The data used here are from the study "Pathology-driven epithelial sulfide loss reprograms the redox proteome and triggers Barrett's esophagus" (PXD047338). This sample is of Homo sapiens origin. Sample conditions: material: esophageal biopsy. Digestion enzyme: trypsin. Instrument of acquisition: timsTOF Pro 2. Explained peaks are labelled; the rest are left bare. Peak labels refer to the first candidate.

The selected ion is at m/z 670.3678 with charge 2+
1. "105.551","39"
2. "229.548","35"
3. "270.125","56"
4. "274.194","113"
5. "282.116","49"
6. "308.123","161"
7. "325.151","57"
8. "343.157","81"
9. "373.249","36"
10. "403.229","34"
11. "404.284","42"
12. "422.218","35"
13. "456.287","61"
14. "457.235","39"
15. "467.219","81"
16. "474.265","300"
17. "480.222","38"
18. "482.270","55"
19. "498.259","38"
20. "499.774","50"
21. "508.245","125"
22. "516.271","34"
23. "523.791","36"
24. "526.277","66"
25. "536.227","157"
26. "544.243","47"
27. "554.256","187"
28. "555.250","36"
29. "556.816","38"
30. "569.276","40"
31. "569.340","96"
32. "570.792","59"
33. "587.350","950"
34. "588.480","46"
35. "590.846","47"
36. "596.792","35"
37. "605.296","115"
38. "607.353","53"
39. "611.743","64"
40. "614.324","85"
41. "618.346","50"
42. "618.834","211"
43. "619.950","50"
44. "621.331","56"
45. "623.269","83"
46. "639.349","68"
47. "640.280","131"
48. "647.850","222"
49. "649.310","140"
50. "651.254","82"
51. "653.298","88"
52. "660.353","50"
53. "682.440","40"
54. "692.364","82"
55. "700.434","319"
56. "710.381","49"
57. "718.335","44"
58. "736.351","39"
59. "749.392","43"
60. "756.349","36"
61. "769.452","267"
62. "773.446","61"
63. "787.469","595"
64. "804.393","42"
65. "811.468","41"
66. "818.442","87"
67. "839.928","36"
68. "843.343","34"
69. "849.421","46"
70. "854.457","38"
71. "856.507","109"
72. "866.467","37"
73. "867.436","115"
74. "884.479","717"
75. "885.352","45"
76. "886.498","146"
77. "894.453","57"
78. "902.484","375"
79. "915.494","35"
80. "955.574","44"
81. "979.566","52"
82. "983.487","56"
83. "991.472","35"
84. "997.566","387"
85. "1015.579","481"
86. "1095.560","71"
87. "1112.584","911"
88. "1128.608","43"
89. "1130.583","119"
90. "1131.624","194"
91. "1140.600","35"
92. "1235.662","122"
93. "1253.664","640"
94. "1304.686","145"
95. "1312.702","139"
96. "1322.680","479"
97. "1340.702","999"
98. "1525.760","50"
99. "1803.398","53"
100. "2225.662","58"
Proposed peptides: no peptide assigned
Observed mass: 1338.721 Da